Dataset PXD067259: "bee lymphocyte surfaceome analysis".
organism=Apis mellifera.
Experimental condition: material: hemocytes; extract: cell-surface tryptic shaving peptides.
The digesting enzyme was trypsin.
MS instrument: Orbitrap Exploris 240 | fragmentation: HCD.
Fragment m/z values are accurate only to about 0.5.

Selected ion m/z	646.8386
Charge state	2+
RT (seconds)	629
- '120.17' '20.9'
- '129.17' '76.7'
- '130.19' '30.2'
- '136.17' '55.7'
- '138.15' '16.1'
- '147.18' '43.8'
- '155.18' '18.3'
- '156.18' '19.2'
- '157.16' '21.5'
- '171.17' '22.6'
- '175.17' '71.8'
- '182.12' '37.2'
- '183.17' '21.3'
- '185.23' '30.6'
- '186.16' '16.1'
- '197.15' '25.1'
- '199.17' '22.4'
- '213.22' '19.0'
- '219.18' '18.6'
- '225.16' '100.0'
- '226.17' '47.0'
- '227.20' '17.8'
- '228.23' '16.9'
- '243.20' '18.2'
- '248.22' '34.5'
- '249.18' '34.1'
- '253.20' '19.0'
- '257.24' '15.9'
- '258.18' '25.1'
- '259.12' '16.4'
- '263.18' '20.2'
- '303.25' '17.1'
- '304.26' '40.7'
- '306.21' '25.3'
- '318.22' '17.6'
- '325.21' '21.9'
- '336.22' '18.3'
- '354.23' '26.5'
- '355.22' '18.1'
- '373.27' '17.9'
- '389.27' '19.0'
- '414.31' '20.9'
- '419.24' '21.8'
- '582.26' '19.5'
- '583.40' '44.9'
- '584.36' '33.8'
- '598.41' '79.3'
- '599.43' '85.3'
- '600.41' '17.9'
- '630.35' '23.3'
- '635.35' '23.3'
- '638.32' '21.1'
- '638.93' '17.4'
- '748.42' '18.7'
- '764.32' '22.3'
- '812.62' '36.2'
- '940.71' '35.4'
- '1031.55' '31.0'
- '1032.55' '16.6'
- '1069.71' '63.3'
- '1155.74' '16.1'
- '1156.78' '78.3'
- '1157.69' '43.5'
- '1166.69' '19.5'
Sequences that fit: {"HSEQNVPGAVVR": "85%", "none of these": "15%"}
Modified residues: none
Molecular formula: C54H89N19O18
Theoretical neutral mass: 1291.6633 Da
Explained intensity: 20%
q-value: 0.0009
From protein: Hexamerin 110 (Hex110, A0A7M6UMR7)
Location: 525-536
Taxon: Apis mellifera
Observed mass: 1291.663 Da
Peak identities: 225.16 (b2); 598.41 (y6); 175.17 (y1); 354.23 (b3); 197.15 (a2); 157.16 (y1-H2O); 336.22 (b3-H2O); 373.27 (y3); 1155.74 (y11); 257.24 (y2-NH3)